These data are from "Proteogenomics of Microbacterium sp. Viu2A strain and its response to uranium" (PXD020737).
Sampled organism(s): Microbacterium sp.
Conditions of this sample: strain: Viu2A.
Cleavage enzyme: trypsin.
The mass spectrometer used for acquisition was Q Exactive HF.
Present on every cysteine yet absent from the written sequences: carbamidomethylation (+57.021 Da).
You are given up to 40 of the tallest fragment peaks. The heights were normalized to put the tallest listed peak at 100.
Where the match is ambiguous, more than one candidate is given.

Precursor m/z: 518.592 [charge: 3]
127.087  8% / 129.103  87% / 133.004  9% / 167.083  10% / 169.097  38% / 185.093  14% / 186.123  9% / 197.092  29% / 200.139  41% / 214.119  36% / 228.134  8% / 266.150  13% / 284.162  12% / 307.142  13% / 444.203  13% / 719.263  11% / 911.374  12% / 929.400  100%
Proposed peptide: VNPSVKPICDHCK
P(correct): 0.90
Next best: none in contention
Share of listed intensity explained: 78%
Bonds covered: 5 of 12
Neutral mass: 1552.754 Da
Fragment ions:
127.087  8% "unassigned" / 129.103  87% "y1-H2O+" / 133.004  9% "unassigned" / 167.083  10% "internal PS-H2O" / 169.097  38% "unassigned" / 185.093  14% "internal PS" / 186.123  9% "a2+" / 197.092  29% "b2-NH3+" / 200.139  41% "unassigned" / 214.119  36% "b2+" / 228.134  8% "unassigned" / 266.150  13% "internal PSV-H2O" / 284.162  12% "internal PSV" / 307.142  13% "y2+" / 444.203  13% "y3+" / 719.263  11% "y5+" / 911.374  12% "y7-H2O+" / 929.400  100% "y7+"